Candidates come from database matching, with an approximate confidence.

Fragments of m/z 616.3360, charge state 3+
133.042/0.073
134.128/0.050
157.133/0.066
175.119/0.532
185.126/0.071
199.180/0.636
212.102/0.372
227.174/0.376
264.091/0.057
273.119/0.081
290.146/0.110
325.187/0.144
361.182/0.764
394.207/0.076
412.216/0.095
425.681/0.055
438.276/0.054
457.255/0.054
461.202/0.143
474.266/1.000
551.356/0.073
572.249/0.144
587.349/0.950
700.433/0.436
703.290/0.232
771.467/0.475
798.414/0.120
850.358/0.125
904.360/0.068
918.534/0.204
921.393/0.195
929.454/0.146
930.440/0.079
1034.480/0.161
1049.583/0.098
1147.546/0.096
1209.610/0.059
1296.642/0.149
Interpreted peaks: 175.119 -> y1+ +R, 290.146 -> y2+ +D, 361.182 -> y3+ +A, 474.266 -> y4+ +L, 587.349 -> y5+ +L, 700.433 -> y6+ +L, 771.467 -> y7+ +A, 918.534 -> y8+ +F, 1049.583 -> y9+ +M, 1209.610 -> y10+ +C[Carbamidomethyl], 1296.642 -> y11+ +S, 227.174 -> b2+ +IL, 438.276 -> b4+ +PN, 551.356 -> b5+ +L, 798.414 -> b7+ +SC[Carbamidomethyl], 929.454 -> b8+ +M, 1147.546 -> b10+ +FA, 273.119 -> y2-NH3+, 199.180 -> a2+, 157.133 -> internal AL-CO, 185.126 -> internal AL, 212.102 -> internal PN, 325.187 -> internal LPN, 412.216 -> internal PNLS, 572.249 -> internal PNLSC[Carbamidomethyl], 703.290 -> internal PNLSC[Carbamidomethyl]M, 133.042 -> immonium C(cam)
Possible sequences:
#1 ILPNLSC[Carbamidomethyl]MFALLLADR (firm)
Molecular formula: C83H139N21O22S2
Calculated mass: 1845.9845 Da
Precursor error: +0.9 ppm
Explained intensity: 88%
Bonds covered: 13 of 15
Protein match: FIGNL1-interacting regulator of recombination and mitosis (FIRRM, Q9NSG2)
Residues: 689-704
Measured neutral mass: 1845.986 Da
Residues whose order the peaks leave open: P3-N4

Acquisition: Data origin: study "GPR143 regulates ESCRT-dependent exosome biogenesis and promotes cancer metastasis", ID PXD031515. Species sampled: Homo sapiens. Instrument of acquisition: Q Exactive.